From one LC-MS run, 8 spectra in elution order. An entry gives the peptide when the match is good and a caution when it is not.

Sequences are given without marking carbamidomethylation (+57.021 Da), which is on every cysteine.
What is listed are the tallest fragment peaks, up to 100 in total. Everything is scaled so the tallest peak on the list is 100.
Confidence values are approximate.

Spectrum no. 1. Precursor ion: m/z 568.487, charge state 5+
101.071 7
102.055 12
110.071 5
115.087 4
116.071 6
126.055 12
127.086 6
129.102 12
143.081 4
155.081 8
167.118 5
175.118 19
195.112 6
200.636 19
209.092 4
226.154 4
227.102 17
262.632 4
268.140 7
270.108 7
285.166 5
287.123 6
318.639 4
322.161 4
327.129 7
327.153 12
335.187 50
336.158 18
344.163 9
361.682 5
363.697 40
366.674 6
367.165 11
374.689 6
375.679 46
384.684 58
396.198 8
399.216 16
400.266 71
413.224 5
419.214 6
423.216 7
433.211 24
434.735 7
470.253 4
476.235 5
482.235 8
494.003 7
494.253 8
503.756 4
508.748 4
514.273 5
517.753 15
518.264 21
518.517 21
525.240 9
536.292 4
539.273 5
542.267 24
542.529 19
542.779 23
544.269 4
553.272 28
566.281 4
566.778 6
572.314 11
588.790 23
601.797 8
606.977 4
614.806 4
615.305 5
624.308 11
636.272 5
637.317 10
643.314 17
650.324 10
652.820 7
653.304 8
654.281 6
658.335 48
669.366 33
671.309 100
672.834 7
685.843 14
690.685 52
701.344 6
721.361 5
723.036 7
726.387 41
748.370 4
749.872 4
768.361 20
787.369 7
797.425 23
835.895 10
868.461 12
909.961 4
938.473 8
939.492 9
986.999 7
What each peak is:
101.071  a1
102.055  imm E
115.087  internal AA-CO
127.086  internal PG-CO
143.081  internal AA
155.081  internal PG
167.118  internal PP-CO
175.118  y1
195.112  internal PP
200.636  y3²⁺
209.092  internal EP-H2O
226.154  internal PK
227.102  internal EP
262.632  b4-H2O²⁺
268.140  b2-NH3
270.108  internal PGD
285.166  b2
327.129  internal GPGD
327.153  b5-H2O²⁺
335.187  y6²⁺
336.158  b5²⁺
363.697  y7²⁺
375.679  b6-H2O²⁺
384.684  b6²⁺
396.198  b3-NH3
399.216  y8²⁺
400.266  y3
413.224  b3
433.211  b7²⁺
434.735  y9²⁺
470.253  y10²⁺
514.273  a4
525.240  b4-NH3
536.292  internal PGPQR
542.267  b4
572.314  y5
606.977  y18³⁺
643.314  a5
653.304  b5-H2O
654.281  b5-NH3
658.335  y20³⁺
669.366  y6
671.309  b5
690.685  y21³⁺
723.036  y22³⁺
726.387  y7
768.361  b6
797.425  y8
868.461  y9
909.961  y18²⁺
938.473  y19²⁺
939.492  y10
986.999  y20²⁺
Top candidate: QRQEEPPPGPQRPDQSAAAAGPGDPKR selected as M+1
Estimated confidence: probable
Modified residues: none | Elemental formula: C118H189N41O41 | Source protein: Telomerase RNA component interacting RNase (TRIR, Q9BQ61) | Order taken from the database: Q1-R2, P10-A17, G23-D24, P25-K26

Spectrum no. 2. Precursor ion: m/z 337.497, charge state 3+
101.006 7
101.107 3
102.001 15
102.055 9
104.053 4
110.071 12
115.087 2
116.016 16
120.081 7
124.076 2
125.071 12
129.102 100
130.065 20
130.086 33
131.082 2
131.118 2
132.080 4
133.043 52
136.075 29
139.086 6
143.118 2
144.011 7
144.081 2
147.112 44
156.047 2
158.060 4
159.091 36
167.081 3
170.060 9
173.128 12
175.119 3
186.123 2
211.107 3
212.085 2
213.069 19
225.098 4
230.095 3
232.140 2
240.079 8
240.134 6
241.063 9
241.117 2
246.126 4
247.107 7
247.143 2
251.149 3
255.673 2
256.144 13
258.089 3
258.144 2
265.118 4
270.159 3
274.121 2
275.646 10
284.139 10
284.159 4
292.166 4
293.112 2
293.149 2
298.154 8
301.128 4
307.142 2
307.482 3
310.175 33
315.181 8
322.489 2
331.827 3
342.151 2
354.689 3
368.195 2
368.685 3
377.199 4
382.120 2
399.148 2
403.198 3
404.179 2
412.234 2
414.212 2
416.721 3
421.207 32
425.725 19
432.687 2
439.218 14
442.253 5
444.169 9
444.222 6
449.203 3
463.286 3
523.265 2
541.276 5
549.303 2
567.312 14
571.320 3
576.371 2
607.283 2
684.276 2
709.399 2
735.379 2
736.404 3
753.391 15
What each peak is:
101.107  imm K
102.055  imm E
129.102  y1-H2O
130.086  y1-NH3
133.043  a1
136.075  imm Y
147.112  y1
159.091  imm W
211.107  y3-H2O²⁺
230.095  a2
240.079  b2-H2O
240.134  internal KE-H2O
256.144  internal PW-CO
258.089  b2
258.144  internal KE
265.118  internal EY-CO
275.646  y4-NH3²⁺
284.139  internal PW
284.159  y4²⁺
292.166  y2-H2O
293.112  internal EY
293.149  y2-NH3
310.175  y2
315.181  internal WK
342.151  b5-H2O²⁺
368.195  y5-H2O²⁺
368.685  y5-NH3²⁺
377.199  y5²⁺
412.234  internal PWK
416.721  y6-H2O²⁺
421.207  y3-H2O
425.725  y6²⁺
432.687  b6²⁺
439.218  y3
444.169  b3
444.222  internal WKE
541.276  internal PWKE
549.303  y4-H2O
567.312  y4
607.283  internal WKEY
684.276  b5-NH3
735.379  y5-H2O
753.391  y5
Top candidate: CPWKEYK
Estimated confidence: confident
Modified residues: only the fixed ones | Elemental formula: C47H67N11O12S | Order taken from the database: none

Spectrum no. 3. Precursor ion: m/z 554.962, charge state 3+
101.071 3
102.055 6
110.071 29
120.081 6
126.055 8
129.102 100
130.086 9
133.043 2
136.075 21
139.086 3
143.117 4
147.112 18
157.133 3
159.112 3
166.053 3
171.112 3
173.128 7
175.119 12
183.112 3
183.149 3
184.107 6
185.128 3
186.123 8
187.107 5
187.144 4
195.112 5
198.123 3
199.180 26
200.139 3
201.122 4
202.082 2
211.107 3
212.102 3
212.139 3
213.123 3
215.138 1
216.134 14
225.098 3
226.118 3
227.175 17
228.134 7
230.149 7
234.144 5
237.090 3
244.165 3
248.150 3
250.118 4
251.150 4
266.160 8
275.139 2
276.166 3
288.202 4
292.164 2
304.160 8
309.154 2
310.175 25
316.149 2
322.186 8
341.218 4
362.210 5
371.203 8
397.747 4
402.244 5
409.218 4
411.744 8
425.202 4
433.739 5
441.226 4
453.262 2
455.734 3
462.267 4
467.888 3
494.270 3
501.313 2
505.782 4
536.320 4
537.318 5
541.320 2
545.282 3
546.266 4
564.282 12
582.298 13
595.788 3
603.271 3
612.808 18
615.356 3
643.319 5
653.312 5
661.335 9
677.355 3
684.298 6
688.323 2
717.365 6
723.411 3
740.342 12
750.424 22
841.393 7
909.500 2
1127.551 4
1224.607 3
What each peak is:
102.055  imm E
110.071  imm H
129.102  y1-H2O
130.086  y1-NH3
136.075  imm Y
147.112  y1
184.107  b3²⁺
212.139  b2-H2O
213.123  b2-NH3
230.149  b2
292.164  y2-H2O
310.175  y2
316.149  internal DVT
362.210  b6²⁺
411.744  b7²⁺
425.202  y3
453.262  b8-H2O²⁺
462.267  b8²⁺
494.270  internal HKLD
505.782  b9²⁺
653.312  y5
677.355  b12²⁺
717.365  y12²⁺
723.411  b6
740.342  y6
841.393  y7
Top candidate: TKHKLDVTSVEDYK
Estimated confidence: probable
Modified residues: none | Elemental formula: C73H119N19O25 | Order taken from the database: T1-K2, K4-D6, V10-E11

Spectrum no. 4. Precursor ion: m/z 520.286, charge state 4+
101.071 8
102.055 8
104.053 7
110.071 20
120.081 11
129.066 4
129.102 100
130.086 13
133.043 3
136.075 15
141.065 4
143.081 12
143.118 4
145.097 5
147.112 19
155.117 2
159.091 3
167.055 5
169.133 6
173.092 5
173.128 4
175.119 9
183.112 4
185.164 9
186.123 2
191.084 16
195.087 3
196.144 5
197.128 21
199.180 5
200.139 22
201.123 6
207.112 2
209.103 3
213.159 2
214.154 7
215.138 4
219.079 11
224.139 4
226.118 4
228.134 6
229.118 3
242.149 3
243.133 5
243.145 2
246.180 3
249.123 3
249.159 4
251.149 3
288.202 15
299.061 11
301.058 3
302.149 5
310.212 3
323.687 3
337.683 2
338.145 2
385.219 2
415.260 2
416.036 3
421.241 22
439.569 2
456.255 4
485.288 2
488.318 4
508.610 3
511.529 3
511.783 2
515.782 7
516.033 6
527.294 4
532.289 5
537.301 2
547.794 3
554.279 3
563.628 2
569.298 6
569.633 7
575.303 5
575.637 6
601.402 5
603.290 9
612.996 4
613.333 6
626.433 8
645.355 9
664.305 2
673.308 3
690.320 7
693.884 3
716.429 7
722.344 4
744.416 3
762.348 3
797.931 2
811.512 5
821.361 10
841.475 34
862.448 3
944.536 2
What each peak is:
101.071  a1
102.055  imm E
110.071  imm H
129.102  y1-H2O
130.086  y1-NH3
147.112  y1
214.154  a2
224.139  b2-H2O
242.149  b2
246.180  y2
337.683  b6-H2O²⁺
338.145  internal EAH
415.260  y7²⁺
488.318  y4
508.610  y13³⁺
515.782  precursor-H2O⁴⁺
516.033  precursor-NH3⁴⁺
532.289  y14³⁺
537.301  b5-H2O
575.303  y15³⁺
575.637  y15³⁺ iso1
601.402  y5
612.996  y16³⁺
613.333  y16³⁺ iso1
693.884  y12²⁺
716.429  y6
797.931  y14²⁺
862.448  y15²⁺
944.536  y8
Top candidate: QLIEAHEQGKDIDLNKVK
Estimated confidence: confident
Modified residues: none | Elemental formula: C90H152N26O30 | Source protein: Elongator complex protein 3 (ELP3, Q9H9T3) | Order taken from the database: Q1-L2, E7-K10, N15-K16

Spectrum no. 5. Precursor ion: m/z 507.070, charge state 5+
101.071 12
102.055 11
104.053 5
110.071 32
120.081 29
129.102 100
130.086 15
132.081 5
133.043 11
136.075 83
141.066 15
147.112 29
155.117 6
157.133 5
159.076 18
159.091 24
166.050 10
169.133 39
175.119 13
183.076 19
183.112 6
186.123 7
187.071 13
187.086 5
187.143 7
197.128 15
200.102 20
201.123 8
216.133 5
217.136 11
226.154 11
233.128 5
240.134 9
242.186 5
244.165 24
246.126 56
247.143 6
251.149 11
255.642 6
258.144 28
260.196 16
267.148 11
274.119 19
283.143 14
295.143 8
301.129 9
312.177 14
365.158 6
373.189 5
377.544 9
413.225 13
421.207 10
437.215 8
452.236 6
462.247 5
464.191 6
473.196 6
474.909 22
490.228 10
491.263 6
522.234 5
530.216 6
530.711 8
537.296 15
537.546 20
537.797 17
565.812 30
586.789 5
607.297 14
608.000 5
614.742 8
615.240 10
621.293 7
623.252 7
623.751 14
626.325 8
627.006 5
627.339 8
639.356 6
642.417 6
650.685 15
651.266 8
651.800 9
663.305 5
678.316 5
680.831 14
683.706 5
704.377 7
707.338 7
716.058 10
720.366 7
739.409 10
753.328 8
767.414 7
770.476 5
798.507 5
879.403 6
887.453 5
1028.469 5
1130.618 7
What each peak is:
101.071  imm Q
102.055  imm E
110.071  imm H
129.102  y1-H2O
130.086  y1-NH3
136.075  imm Y
147.112  y1
183.076  b2-NH3
200.102  b2
226.154  y2-H2O
244.165  y2
377.544  y9³⁺
421.207  internal YEK
462.247  internal PVAGH
565.812  y9²⁺
608.000  y15³⁺
627.006  y16³⁺
627.339  y16³⁺ iso1
650.685  y17³⁺
683.706  y18³⁺
716.058  y19³⁺
1130.618  y9
Top candidate: AQGEPVAGHESPKIPYEKQQLPK
Estimated confidence: probable
Modified residues: none | Elemental formula: C113H179N31O35 | Source protein: Protein transport protein Sec31A (SEC31A, O94979) | Order taken from the database: A1-Q2, G3-E4, H9-I14, P15-L21

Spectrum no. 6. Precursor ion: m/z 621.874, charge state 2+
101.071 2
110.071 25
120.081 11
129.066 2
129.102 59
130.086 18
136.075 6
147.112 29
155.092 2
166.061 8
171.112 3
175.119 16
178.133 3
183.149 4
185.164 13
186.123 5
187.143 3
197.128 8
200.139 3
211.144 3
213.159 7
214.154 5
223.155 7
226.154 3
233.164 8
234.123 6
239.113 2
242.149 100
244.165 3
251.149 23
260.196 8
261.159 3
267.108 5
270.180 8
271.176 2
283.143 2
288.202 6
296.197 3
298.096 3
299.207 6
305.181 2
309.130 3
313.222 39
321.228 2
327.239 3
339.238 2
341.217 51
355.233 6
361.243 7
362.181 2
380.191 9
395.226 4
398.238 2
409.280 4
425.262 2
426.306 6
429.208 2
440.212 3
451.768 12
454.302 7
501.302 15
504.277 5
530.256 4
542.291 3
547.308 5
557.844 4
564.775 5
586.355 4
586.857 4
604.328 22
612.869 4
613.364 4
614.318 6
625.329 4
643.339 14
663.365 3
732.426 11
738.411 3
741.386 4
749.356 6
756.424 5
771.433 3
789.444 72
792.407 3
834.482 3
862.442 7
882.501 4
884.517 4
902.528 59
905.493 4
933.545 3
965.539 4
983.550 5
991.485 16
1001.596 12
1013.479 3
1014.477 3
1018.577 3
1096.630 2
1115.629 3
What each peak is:
101.071  a2
129.066  b2
129.102  y1-H2O
130.086  y1-NH3
147.112  y1
171.112  internal GL
185.164  internal LV-CO
186.123  internal GK
213.159  internal LV
214.154  a3
242.149  b3
260.196  y2
270.180  internal GLV
299.207  internal IGK
313.222  a4
341.217  b4
361.243  y3
395.226  y8²⁺
426.306  a5
451.768  y9²⁺
454.302  b5
501.302  y10²⁺
547.308  y5
557.844  y11²⁺
586.355  y12²⁺
586.857  y12²⁺ iso1
604.328  y6
612.869  precursor-H2O²⁺
613.364  precursor-NH3²⁺
732.426  y7
771.433  y8-H2O
789.444  y8
882.501  b10
884.517  y9-H2O
902.528  y9
965.539  b11-H2O
983.550  b11
1001.596  y10
1096.630  b12
Top candidate: AGLVIGKGGETIK
Estimated confidence: confident
Modified residues: none | Elemental formula: C55H99N15O17 | Order taken from the database: G9-E10

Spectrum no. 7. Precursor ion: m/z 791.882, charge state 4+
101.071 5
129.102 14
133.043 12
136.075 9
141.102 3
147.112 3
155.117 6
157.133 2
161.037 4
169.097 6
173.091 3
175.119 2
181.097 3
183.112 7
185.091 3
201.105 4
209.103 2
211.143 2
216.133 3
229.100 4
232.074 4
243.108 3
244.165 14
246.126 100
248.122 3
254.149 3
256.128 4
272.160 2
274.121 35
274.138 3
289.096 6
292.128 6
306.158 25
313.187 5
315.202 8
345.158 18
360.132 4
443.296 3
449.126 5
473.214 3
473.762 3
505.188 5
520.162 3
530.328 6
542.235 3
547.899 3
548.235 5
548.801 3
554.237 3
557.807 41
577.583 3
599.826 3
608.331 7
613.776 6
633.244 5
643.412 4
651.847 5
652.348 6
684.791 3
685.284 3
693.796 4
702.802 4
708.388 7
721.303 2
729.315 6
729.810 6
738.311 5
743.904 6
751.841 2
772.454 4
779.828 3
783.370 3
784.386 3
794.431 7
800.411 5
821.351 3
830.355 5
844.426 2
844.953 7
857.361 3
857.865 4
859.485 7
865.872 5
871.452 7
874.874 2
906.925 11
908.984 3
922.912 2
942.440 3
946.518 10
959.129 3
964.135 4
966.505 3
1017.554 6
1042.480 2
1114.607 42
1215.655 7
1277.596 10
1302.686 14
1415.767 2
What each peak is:
101.071  imm Q
129.102  y1-H2O
133.043  a1
141.102  internal PA-CO
147.112  y1
169.097  internal PA
173.091  internal TA
185.091  internal PS
216.133  internal SK
232.074  internal AC
243.108  internal QN
244.165  y2
246.126  a2
254.149  internal AIS-H2O
256.128  internal PAS
272.160  internal AIS
274.121  b2
274.138  internal TTA
289.096  internal CQ
313.187  internal PSK
315.202  y3
345.158  b3
360.132  internal ACQ
443.296  y4
449.126  internal CQC
473.214  internal IACQ
473.762  y9²⁺
505.188  b4
520.162  internal ACQC
530.328  y5
548.801  y11-H2O²⁺
557.807  y11²⁺
608.331  y12²⁺
633.244  b5
643.412  y6
651.847  y13²⁺
652.348  y13²⁺ iso1
708.388  y14²⁺
738.311  b12²⁺
743.904  y15²⁺
772.454  y7
779.828  b13-H2O²⁺
794.431  y16²⁺
830.355  b14-H2O²⁺
844.426  y24³⁺
844.953  y17²⁺
859.485  y8
865.872  b15-H2O²⁺
874.874  b15²⁺
908.984  y18²⁺
922.912  b16-NH3²⁺
946.518  y9
964.135  y27³⁺
1017.554  y10
1114.607  y11
1215.655  y12
1302.686  y13
1415.767  y14
Top candidate: CIACQCPSKQNQTTAISTPASSEISKAPK selected as M+1
Estimated confidence: likely
Runners-up: CIACQCPSKQN[Deamidated]QTTAISTPASSEISKAPK (unlikely)
The 1 Da shift has two readings: isotope or deamidation.
Source protein: E3 SUMO-protein ligase RanBP2 (RANBP2, P49792)

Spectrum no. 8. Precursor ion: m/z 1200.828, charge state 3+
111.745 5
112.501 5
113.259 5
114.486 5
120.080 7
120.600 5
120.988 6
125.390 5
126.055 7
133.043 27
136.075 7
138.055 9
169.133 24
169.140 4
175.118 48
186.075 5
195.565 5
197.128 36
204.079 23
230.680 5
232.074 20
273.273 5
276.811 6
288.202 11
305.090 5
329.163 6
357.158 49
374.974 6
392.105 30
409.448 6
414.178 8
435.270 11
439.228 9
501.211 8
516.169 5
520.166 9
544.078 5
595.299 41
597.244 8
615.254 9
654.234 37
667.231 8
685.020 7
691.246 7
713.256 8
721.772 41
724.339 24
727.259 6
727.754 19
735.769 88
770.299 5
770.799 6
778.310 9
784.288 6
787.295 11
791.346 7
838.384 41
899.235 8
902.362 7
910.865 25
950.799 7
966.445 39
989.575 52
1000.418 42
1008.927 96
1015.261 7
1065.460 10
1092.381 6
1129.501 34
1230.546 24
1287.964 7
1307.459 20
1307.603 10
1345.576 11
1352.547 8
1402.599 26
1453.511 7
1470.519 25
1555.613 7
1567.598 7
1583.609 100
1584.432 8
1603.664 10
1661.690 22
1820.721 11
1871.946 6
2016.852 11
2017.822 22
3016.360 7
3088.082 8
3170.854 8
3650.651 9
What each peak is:
120.080  imm F
133.043  a1
136.075  imm Y
169.133  internal PV-CO
175.118  y1
197.128  internal PV
204.079  a2
232.074  b2
288.202  y2
305.090  internal CGS
357.158  internal PVC
392.105  b3
414.178  internal PVCG
435.270  y3
501.211  internal PVCGS
520.166  b4
595.299  y4
615.254  internal PVCGSN
654.234  b10²⁺
667.231  b5
724.339  y5
727.259  b11-NH3²⁺
727.754  b11-NH3²⁺ iso1
735.769  b11²⁺
838.384  y6
902.362  y15-NH3²⁺
910.865  y15²⁺
966.445  y7
1000.418  y17-NH3²⁺
1008.927  y17²⁺
1065.460  y18²⁺
1092.381  b8
1129.501  y8
1230.546  y9
1307.459  b10
1345.576  y10
1402.599  y11
1453.511  b11-NH3
1470.519  b11
1555.613  a12
1583.609  b12
1603.664  y13
1820.721  y15
2016.852  y17
Top candidate: CACQFQCHTNYIPVCGSNGDTYQNECFLR selected as M+1
Estimated confidence: probable
Modified residues: only the fixed ones | Elemental formula: C149H219N45O50S5 | Source protein: Tomoregulin-1 (TMEFF1, Q8IYR6) | Order taken from the database: C1-A2, Q6-H8, T9-N10, P13-V14, C15-G16, S17-N18

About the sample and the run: The sample analysed here came from Homo sapiens. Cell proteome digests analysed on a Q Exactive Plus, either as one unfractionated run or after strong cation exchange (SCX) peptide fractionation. Enzyme: trypsin. The spectra were recorded with HCD fragmentation.